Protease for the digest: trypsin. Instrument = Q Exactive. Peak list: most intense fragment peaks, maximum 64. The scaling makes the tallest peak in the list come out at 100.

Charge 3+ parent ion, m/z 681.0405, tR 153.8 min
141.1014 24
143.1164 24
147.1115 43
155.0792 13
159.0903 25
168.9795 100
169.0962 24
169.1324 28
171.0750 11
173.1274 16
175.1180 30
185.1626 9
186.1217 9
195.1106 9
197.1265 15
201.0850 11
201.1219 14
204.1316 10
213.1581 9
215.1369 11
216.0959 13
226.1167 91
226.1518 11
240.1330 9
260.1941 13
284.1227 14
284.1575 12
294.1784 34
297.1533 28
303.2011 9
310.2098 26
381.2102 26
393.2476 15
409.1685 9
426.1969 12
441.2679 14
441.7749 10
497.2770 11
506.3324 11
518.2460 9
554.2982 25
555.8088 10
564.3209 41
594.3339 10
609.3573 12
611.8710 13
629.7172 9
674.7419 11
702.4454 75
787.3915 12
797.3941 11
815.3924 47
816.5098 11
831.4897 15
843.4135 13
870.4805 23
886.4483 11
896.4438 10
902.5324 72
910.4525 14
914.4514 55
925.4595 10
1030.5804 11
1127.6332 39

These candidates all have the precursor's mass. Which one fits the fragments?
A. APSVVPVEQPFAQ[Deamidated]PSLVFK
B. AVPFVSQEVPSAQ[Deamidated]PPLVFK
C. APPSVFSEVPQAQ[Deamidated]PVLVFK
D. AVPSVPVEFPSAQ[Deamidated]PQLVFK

Answer: C (APPSVFSEVPQAQ[Deamidated]PVLVFK). Matching b and y ions: 6 for A, 5 for B, 15 for C and 5 for D.

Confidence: 99%
Fragment assignments: 147.1115: y1, 294.1784: y2, 393.2476: y3, 197.1265: y3++, 506.3324: y4, 303.2011: y5++, 702.4454: y6, 831.4897: y7, 902.5324: y8, 1030.5804: y9, 1127.6332: y10, 564.3209: y10++, 169.0962: b2, 815.3924: b8, 914.4514: b9, 555.8088: y10-NH3++, 896.4438: b9-H2O, 141.1014: a2, 787.3915: a8, 185.1626: int(VL-CO), 195.1106: int(PP), 201.0850: int(AQ[Deamidated]), 213.1581: int(VL), 226.1167: int(PQ), 284.1575: int(PSV), 297.1533: int(PQA), 310.2098: int(PVL), 381.2102: int(PPSV), 426.1969: int(PQAQ[Deamidated])